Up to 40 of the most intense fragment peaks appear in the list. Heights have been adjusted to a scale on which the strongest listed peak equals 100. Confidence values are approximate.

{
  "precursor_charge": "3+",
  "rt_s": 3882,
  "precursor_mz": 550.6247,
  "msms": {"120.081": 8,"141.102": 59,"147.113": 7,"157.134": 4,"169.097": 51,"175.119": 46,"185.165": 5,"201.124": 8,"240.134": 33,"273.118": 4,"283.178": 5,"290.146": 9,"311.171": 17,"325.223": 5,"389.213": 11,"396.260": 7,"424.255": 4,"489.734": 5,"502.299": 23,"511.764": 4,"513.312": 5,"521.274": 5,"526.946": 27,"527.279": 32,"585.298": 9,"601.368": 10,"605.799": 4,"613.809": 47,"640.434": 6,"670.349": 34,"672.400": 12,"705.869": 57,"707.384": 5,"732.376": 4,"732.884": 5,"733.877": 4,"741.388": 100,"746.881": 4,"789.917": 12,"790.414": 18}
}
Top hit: unassigned
Measured neutral mass: 1648.852 Da

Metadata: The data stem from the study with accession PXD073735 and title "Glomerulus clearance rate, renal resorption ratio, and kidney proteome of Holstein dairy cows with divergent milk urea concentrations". Biological source: Bos taurus. Conditions of this sample: strain: German Holstein; material: kidney cortex and medulla; medium: total mixed ration, 15% crude protein. Digestion enzyme: trypsin. Acquisition was done on Q Exactive HF.